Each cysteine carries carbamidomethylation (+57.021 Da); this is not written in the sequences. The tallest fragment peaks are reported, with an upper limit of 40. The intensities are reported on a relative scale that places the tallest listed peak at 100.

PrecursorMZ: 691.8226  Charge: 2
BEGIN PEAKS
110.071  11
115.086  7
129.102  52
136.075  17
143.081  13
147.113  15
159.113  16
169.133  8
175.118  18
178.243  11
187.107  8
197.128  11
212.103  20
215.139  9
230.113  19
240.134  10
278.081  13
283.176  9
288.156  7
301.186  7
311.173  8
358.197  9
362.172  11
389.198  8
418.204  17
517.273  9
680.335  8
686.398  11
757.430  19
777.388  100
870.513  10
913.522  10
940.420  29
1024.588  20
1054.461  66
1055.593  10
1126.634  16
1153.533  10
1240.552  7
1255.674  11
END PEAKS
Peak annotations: 175.118 y1 | 418.204 y3 | 517.273 y4 | 680.335 y5 | 777.388 y6 | 389.198 y6^2 | 940.420 y7 | 1054.461 y8 | 1153.533 y9 | 1240.552 y10 | 143.081 b2 | 230.113 b3 | 212.103 b3-H2O | 311.173 b4-H2O | 115.086 a2 | 159.113 int SV-CO | 187.107 int SV | 278.081 int NM[+31.9898] | 136.075 Y immonium
Plausible peptides:
- AASVNM[+31.9898]PYVNER - 90%
Mods: dioxidation on M6; Calculated monoisotopic mass: 1381.6296 Da; Precursor mass error: +0.7 ppm; Share of listed intensity explained: 59%; Backbone bonds with an ion: 9 of 11; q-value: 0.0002; Protein: Small ribosomal subunit protein uS2 (rpsB, A0A2G9IGJ8); Residues: 84-95; Organism: Prevotella intermedia

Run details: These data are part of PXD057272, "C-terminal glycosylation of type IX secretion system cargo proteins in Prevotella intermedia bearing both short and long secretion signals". Organism(s): Prevotella intermedia ATCC 25611 = DSM 20706. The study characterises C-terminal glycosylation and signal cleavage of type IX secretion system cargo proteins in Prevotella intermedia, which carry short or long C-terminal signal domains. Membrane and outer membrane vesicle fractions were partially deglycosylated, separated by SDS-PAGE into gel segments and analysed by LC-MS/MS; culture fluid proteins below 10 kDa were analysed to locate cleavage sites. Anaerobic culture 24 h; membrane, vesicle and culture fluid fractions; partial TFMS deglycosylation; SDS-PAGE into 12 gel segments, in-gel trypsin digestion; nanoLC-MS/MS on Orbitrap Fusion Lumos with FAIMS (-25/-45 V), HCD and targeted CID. Sample conditions: strain: ATCC 25611; medium: brain-heart infusion and tryptic soy broth with hemin, vitamin K and cysteine; time: 24 h growth. The digest was prepared with trypsin. Measured on Orbitrap Fusion Lumos.